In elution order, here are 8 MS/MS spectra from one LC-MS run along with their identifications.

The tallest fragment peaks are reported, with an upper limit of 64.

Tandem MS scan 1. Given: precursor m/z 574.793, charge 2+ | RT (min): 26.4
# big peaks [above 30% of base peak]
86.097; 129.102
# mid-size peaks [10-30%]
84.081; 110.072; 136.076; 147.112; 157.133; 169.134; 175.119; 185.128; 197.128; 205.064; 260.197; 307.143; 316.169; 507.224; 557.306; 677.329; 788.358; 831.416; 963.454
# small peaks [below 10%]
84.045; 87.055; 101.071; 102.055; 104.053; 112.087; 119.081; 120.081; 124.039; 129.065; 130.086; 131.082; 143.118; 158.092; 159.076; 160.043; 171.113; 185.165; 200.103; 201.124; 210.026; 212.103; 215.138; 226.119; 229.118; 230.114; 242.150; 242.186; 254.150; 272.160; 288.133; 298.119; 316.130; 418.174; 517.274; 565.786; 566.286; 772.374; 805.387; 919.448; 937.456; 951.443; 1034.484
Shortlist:
1. IASAQGLAEC[Carbamidomethyl]K with an M+1 precursor (prob. 99%)
Residues the ladder does not order: G6-L7, A8-E9
What each peak is:
imm. E-H2O: 84.045
imm. K-NH3: 84.081
imm. L/I: 86.097
imm. Q: 101.071
imm. E: 102.055
y1-H2O: 129.102
y1-NH3: 130.086
internal AS-CO: 131.082
internal GL-CO: 143.118
y1: 147.112
a2: 157.133
internal AS: 159.076
internal GL: 171.113
b2: 185.128
internal AQ: 200.103
internal ASA-H2O: 212.103
internal ASA: 230.114
internal GLA: 242.150
b3-H2O: 254.150
b3: 272.160
y2: 307.143
y3-H2O: 418.174
y4: 507.224
y6: 677.329
y7-NH3: 788.358
y7: 805.387
y9: 963.454
y10: 1034.484

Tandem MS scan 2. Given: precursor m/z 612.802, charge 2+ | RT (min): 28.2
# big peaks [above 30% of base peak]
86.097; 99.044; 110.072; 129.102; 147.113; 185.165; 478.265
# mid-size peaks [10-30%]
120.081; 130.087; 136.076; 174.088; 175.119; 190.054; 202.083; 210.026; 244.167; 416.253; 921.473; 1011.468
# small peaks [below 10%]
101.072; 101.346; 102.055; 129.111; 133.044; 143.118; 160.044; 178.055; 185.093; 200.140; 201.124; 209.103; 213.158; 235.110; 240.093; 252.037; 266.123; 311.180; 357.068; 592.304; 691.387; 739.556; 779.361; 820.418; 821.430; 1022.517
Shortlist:
1. NSTTEVNPSFK with an M+1 precursor (prob. 99%)
Residues the ladder does not order: N1-S2, P8-F10
What each peak is:
imm. E: 102.055
imm. F: 120.081
y1-H2O: 129.102
y1-NH3: 130.087
y1: 147.113
a2: 174.088
b2: 202.083
y4: 478.265
y5: 592.304
y6: 691.387
y7: 820.418
y8: 921.473
y9: 1022.517

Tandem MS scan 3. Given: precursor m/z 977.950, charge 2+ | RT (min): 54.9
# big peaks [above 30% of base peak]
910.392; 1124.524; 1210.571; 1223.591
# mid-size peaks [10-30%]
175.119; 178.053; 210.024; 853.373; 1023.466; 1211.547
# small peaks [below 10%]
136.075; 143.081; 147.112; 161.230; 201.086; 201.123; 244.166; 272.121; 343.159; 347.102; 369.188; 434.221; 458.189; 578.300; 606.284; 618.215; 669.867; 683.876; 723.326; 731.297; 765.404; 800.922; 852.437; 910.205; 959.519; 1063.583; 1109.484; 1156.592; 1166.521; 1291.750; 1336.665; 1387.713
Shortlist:
1. AAEADC[Carbamidomethyl]IVTIGGGSSMDTAK with an M+1 precursor (prob. 99%)
Residues the ladder does not order: G12-M16, D17-A19
What each peak is:
b2: 143.081
y1: 147.112
internal AE: 201.086
y2-NH3: 201.123
b3: 272.121
b4: 343.159
internal ADC[Carbamidomethyl]: 347.102
y4: 434.221
b5: 458.189
b6: 618.215
b7: 731.297
y9: 853.373
y10: 910.392
y11: 1023.466
y12: 1124.524
y13: 1223.591
y14: 1336.665

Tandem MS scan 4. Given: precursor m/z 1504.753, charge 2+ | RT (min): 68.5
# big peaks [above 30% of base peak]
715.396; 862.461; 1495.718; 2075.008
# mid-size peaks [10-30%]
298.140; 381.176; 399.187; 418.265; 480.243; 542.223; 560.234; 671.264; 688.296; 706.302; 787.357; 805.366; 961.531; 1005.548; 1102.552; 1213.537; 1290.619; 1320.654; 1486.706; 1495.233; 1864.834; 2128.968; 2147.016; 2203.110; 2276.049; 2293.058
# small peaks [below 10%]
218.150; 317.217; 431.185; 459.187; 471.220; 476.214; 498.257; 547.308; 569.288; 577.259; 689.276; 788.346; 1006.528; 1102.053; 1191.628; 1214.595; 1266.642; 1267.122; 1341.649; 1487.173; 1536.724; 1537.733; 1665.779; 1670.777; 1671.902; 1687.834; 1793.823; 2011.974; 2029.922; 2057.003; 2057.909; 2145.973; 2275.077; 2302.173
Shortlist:
1. QFAETEVKPLAQETDETEVFPAETVAK with an M+1 precursor (prob. 99%)
Residues the ladder does not order: Q1-E4, P9-A11, T14-D15, T17-E18, P21-A22, A26-K27
What each peak is:
y2: 218.150
internal PAE: 298.140
y3: 317.217
internal PAET: 399.187
y4: 418.265
b4-NH3: 459.187
b4: 476.214
internal PAETV: 498.257
y5: 547.308
b5-NH3: 560.234
internal PAETVA: 569.288
b5: 577.259
b6-H2O: 688.296
b6-NH3: 689.276
b6: 706.302
y7: 715.396
b7-H2O: 787.357
b7-NH3: 788.346
b7: 805.366
y8: 862.461
y9: 961.531
y20^2: 1102.053
y20^2 M+1: 1102.552
y11: 1191.628
y23^2: 1266.642
y12: 1320.654
p-H2O^2: 1495.233
p-NH3^2: 1495.718
y14: 1536.724
y14 M+1: 1537.733
y15: 1665.779
b15-NH3: 1670.777
b15: 1687.834
y16: 1793.823
b18-NH3: 2029.922
y19-H2O: 2057.003
y19: 2075.008
b19-NH3: 2128.968
y20: 2203.110
b20-H2O: 2275.077
b20-NH3: 2276.049
b20: 2293.058
y21: 2302.173

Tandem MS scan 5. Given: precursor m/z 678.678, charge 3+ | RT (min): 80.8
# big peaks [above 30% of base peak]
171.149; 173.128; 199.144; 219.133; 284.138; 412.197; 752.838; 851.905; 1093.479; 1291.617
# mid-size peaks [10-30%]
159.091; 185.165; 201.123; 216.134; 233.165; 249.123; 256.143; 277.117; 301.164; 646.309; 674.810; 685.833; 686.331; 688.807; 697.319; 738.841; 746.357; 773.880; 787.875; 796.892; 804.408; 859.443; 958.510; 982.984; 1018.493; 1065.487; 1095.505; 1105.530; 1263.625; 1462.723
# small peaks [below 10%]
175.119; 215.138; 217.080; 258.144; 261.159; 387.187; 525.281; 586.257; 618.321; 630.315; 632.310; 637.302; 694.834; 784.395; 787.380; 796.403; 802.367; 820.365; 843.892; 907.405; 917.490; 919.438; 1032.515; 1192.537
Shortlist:
1. VVGGEDARPHSWPWQISL (prob. 99%)
Cleavage: one end was not made by the enzyme
Residues the ladder does not order: G3-E5, D6-R8, P9-H10, S17-L18
What each peak is:
imm. W: 159.091
a2: 171.149
b2: 199.144
y2-H2O: 201.123
y2: 219.133
internal PWQ: 412.197
internal PWQI: 525.281
b12-H2O^2: 637.302
b12^2: 646.309
b13-H2O^2: 685.833
b13-NH3^2: 686.331
b13^2: 694.834
b8: 784.395
b14^2: 787.875
y13^2: 796.892
b15^2: 851.905
b10: 1018.493
b11: 1105.530
a12: 1263.625
b12: 1291.617

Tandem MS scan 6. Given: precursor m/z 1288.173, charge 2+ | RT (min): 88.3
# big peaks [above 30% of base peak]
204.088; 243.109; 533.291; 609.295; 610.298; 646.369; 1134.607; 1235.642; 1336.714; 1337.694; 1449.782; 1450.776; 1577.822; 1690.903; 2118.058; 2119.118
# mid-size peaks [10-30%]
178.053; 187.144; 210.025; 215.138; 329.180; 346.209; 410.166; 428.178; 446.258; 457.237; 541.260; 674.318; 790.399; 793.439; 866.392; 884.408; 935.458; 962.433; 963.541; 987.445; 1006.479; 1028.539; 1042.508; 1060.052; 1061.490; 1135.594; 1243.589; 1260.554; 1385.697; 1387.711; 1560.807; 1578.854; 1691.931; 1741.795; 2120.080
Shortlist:
1. TLNQPDSQLQLTTGNGLFLSEGLK with an M+1 precursor (prob. 85%)
2. another sequence or form (prob. 15%)
Residues the ladder does not order: T1-L2, P5-Q8, G14-N15, G16-L17, E21-K24
What each peak is:
a2: 187.144
b2: 215.138
b3: 329.180
y4: 446.258
b4: 457.237
y5: 533.291
internal PDSQL: 541.260
y6: 646.369
y7: 793.439
b8-H2O: 866.392
b8: 884.408
y9: 963.541
y11: 1134.607
y12: 1235.642
y13: 1336.714
y14: 1449.782
y14 M+1: 1450.776
y15-NH3: 1560.807
y15: 1577.822
y16: 1690.903
y20: 2118.058

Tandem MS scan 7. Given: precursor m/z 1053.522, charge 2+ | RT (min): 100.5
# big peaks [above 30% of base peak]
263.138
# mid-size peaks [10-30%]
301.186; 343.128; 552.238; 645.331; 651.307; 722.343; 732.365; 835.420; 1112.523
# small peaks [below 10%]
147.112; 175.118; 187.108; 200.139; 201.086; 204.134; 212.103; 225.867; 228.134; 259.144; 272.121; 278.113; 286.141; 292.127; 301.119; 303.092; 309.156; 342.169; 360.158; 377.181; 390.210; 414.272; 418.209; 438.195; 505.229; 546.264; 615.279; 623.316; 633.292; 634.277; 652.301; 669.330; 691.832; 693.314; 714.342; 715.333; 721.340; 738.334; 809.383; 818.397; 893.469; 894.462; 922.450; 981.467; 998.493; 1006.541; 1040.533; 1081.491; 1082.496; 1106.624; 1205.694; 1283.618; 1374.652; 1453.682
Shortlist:
1. GFGGVQVSPPNENVAIYNPF (prob. 90%)
Cleavage: one end was not made by the enzyme
Residues the ladder does not order: G1-V5, P9-N11, E12-N13, V14-A15, I16-Y17, P19-F20
What each peak is:
y2: 263.138
internal PPN: 309.156
y3-NH3: 360.158
y3: 377.181
a5: 390.210
b5: 418.209
internal PPNE: 438.195
b6: 546.264
internal PPNEN: 552.238
b7: 645.331
internal PPNENV: 651.307
b8-NH3: 715.333
b8: 732.365
b11: 1040.533
b13: 1283.618
y12: 1374.652
b15: 1453.682

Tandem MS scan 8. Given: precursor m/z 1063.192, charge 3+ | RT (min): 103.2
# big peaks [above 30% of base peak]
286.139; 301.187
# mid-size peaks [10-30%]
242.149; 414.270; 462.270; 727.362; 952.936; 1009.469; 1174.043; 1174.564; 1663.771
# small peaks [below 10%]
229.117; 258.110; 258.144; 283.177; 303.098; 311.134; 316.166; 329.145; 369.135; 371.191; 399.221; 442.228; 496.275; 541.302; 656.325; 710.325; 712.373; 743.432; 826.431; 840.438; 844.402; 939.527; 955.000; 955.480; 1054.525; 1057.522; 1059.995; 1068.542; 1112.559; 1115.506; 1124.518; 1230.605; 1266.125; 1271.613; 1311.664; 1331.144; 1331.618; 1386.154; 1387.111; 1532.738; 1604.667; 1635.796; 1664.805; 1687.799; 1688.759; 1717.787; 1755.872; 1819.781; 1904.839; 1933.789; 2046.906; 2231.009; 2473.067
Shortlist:
1. EGVIQEALVETIGC[Carbamidomethyl]SGMTHSAAMASEILPGK with an M+1 precursor (prob. 90%)
Residues the ladder does not order: E1-V3, Q5-E6, G13-C14, S15-T18, H19-A24, S25-I27, P29-K31
What each peak is:
internal VE: 229.117
internal IQ: 242.149
internal QE: 258.110
a3: 258.144
y3-H2O: 283.177
b3: 286.139
y3: 301.187
internal QEA-H2O: 311.134
internal QEA: 329.145
internal IQE: 371.191
b4: 399.221
y4: 414.270
internal IQEA: 442.228
b6: 656.325
b7-NH3: 710.325
b7: 727.362
y7: 743.432
b8: 840.438
y17^2: 844.402
b9: 939.527
y19^2: 952.936
y20^2: 1009.469
y21^2: 1059.995
b10: 1068.542
y22-H2O^2: 1115.506
y22^2: 1124.518
y23^2: 1174.043
y24^2: 1230.605
y25^2: 1266.125
y13: 1311.664
y27-NH3^2: 1386.154
y17: 1687.799
y19: 1904.839
y22-NH3: 2231.009

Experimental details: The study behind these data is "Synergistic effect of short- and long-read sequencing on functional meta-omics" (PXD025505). The study compares short-read, long-read and hybrid metagenomic assemblies for gene and protein prediction. For one human fecal sample from a healthy volunteer, metatranscriptomic and metaproteomic data were used to check the metagenome-based protein predictions. The single metaproteomic run is searched against the predicted protein databases. Enzyme: trypsin. Acquired on Q Exactive HF.